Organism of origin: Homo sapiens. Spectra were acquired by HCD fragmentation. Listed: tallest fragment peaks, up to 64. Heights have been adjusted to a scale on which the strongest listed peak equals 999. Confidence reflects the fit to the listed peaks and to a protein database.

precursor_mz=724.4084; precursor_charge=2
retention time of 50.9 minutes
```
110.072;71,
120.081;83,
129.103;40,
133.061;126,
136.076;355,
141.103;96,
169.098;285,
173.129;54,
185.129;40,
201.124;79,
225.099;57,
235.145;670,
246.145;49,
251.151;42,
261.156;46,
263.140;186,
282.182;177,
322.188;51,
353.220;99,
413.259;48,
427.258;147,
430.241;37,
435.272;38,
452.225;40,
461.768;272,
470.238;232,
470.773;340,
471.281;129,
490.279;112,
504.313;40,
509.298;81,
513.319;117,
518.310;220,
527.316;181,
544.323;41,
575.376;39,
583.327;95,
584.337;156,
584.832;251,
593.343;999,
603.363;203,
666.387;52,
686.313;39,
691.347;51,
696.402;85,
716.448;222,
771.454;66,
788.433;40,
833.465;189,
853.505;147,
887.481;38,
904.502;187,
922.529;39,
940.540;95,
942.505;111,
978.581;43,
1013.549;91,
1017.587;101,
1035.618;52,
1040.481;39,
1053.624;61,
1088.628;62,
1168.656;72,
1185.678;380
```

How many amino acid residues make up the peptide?
Peptide length = 13 residues.

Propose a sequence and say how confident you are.
YVPAIAHLIHSLN (99%)

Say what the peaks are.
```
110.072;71 immonium H,
120.081;83 n/a,
129.103;40 n/a,
133.061;126 y1,
136.076;355 immonium Y,
141.103;96 internal PA-CO,
169.098;285 internal PA,
173.129;54 internal SL-CO,
185.129;40 internal AI,
201.124;79 internal SL,
225.099;57 internal HS,
235.145;670 a2,
246.145;49 y2,
251.151;42 internal HL,
261.156;46 n/a,
263.140;186 b2,
282.182;177 internal PAI,
322.188;51 internal IAH,
353.220;99 internal PAIA,
413.259;48 n/a,
427.258;147 n/a,
430.241;37 n/a,
435.272;38 internal IAHL,
452.225;40 y4-H2O,
461.768;272 n/a,
470.238;232 y4,
470.773;340 n/a,
471.281;129 n/a,
490.279;112 internal PAIAH,
504.313;40 n/a,
509.298;81 y9²⁺,
513.319;117 n/a,
518.310;220 n/a,
527.316;181 n/a,
544.323;41 n/a,
575.376;39 n/a,
583.327;95 y5,
584.337;156 y11-H2O²⁺,
584.832;251 y11-NH3²⁺,
593.343;999 y11²⁺,
603.363;203 internal PAIAHL,
666.387;52 n/a,
686.313;39 n/a,
691.347;51 n/a,
696.402;85 y6,
716.448;222 n/a,
771.454;66 n/a,
788.433;40 n/a,
833.465;189 y7,
853.505;147 n/a,
887.481;38 y8-NH3,
904.502;187 y8,
922.529;39 n/a,
940.540;95 n/a,
942.505;111 n/a,
978.581;43 b9,
1013.549;91 n/a,
1017.587;101 y9,
1035.618;52 n/a,
1040.481;39 n/a,
1053.624;61 n/a,
1088.628;62 y10,
1168.656;72 y11-NH3,
1185.678;380 y11
```

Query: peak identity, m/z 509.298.
m/z 509.298 is assigned as y9²⁺, that is, the last 9 residues (IAHLIHSLN), charge 2+.

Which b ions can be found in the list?
b2 and b9.

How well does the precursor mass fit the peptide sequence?
With a calculated m/z of 724.4064, the error comes to +2.7 ppm.

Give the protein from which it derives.
Probable serine carboxypeptidase CPVL (CPVL, Q9H3G5), residues 209 to 221.